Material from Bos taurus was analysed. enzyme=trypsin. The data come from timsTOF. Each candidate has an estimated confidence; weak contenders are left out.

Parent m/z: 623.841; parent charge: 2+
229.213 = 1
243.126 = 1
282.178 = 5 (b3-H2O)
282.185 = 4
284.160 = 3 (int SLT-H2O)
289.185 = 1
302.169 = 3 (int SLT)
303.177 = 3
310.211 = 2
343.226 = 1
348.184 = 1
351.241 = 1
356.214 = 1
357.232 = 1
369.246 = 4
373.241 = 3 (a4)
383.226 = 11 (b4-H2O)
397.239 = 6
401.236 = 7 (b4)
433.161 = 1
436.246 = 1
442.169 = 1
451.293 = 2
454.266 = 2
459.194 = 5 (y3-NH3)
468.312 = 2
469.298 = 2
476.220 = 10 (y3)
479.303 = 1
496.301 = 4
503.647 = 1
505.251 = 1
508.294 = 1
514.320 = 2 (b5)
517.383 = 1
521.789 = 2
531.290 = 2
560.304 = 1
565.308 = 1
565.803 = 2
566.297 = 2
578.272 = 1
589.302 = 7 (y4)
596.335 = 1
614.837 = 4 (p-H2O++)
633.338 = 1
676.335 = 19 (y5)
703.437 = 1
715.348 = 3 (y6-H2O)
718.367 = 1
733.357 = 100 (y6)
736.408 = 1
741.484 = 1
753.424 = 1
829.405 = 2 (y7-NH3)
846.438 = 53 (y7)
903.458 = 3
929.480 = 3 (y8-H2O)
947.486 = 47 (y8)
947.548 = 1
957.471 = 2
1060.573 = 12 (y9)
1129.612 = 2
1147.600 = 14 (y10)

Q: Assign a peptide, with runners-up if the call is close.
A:
1) VSLTLGSIWDR (confidence 99%)